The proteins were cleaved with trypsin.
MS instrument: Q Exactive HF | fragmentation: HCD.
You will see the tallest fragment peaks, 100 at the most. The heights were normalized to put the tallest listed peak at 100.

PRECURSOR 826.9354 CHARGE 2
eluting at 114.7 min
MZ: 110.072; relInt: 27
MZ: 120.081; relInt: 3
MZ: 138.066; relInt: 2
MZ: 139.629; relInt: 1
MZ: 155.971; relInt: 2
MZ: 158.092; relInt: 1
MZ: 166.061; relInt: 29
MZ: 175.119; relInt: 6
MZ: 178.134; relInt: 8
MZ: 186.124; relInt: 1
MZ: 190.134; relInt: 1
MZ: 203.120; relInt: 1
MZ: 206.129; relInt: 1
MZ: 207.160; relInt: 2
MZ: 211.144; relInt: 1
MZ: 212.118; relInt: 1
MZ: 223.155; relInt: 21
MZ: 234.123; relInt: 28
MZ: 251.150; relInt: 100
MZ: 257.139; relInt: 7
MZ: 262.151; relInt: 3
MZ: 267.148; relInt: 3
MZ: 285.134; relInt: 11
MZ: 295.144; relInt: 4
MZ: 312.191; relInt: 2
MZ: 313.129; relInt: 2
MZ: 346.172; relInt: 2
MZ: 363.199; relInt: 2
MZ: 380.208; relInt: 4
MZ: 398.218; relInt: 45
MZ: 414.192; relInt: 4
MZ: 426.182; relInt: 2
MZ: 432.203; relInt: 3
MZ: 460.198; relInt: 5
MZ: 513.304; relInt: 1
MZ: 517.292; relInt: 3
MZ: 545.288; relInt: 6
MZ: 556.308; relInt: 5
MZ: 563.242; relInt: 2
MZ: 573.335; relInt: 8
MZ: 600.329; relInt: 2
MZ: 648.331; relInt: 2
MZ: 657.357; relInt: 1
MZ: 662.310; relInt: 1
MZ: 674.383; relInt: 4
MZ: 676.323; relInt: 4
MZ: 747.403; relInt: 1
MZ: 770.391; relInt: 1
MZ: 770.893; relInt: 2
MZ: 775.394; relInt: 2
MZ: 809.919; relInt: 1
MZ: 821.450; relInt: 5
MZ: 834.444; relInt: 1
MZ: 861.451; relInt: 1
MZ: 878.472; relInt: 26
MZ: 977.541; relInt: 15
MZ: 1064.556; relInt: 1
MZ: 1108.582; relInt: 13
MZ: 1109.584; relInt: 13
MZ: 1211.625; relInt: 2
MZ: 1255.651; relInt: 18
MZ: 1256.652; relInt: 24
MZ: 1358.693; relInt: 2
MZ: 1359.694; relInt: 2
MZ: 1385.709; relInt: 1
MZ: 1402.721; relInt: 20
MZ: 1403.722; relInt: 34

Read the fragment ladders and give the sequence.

The 2+ precursor ion, m/z 826.9354, has neutral mass 1651.856 Da.

Starting from water plus a proton (19.018), the y series reads from the C-terminus:
y1 175.119: +156.101 = R
y2 262.151: +87.032 = S
y3 363.199: +101.048 = T
y5 573.335: +210.136 = perhaps L/I + P (order unknown)
y6 674.383: +101.048 = T
y7 821.450: +147.067 = F
y8 878.472: +57.022 = G
y9 977.541: +99.069 = V
y10 1108.582: +131.041 = M
y11 1255.651: +147.069 = F
y12 1402.721: +147.070 = F
Taking the last y ion from MH+ leaves 250.14 = perhaps H + L/I (order unknown)

Series: b; read from: N-terminus; start: a proton (1.007):
b2 251.150: +250.143 = perhaps H + L/I (order unknown)
b3 398.218: +147.068 = F
b4 545.288: +147.070 = F
b5 676.323: +131.035 = M
b6 775.394: +99.071 = V

These steps get as far as [250.143]FFMVGFT[210.136]TSR, leaving the gaps open.

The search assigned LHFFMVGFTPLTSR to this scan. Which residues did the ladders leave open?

250.143 = LH (calculated 250.143)
210.136 = PL (calculated 210.137)
Calculated mass 1651.854 Da; observed 1651.856 Da.

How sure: secure, 99%
Matched peaks:
y1	175.119
y2	262.151
y3	363.199
y5	573.335
y6	674.383
y7	821.450
y8	878.472
y9	977.541
y10	1108.582
y11	1255.651
y12	1402.721
y13++	770.391
b2	251.150
b3	398.218
b4	545.288
b5	676.323
b6	775.394
y1-NH3	158.092
y3-NH3	346.172
y5-NH3	556.308
y6-NH3	657.357
y8-NH3	861.451
b3-H2O	380.208
a2	223.155
a4	517.292
a5	648.331
a6	747.403
internal PL	211.144
internal HF-CO	257.139
internal FF-CO	267.148
internal HF	285.134
internal FF	295.144
internal TPL	312.191
internal FFM	426.182
internal HFF	432.203
internal HFFM	563.242
H immonium	110.072
F immonium	120.081
y10 iso1	1109.584
y11 iso1	1256.652
y12 iso1	1403.722